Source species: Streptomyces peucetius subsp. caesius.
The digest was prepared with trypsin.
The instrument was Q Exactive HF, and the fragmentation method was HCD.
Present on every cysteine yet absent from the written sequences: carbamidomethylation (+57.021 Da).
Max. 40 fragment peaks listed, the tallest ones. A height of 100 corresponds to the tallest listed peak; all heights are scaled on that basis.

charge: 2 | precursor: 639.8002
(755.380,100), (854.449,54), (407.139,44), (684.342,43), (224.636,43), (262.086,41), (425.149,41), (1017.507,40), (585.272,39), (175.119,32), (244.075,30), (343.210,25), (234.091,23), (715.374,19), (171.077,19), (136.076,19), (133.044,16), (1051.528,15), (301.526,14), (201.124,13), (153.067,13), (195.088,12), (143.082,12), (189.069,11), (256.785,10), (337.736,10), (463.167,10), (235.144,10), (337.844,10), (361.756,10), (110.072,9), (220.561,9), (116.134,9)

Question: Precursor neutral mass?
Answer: 1277.586 Da, the result of (m/z minus 1.00728) times 2.

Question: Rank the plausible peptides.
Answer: CTYVAVGHSER
Confidence: firm
Next best: none

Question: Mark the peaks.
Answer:
ion	m/z
y1	175.119
y5	585.272
y6	684.342
y7	755.380
y8	854.449
y9	1017.507
b2	262.086
b3	425.149
b2-H2O	244.075
b3-H2O	407.139
a1	133.044
a2	234.091
int(GH)	195.088
H immonium	110.072
Y immonium	136.076

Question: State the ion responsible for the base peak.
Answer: For m/z 755.380, the assignment is y7: the last 7 residues (AVGHSER), charge 1+.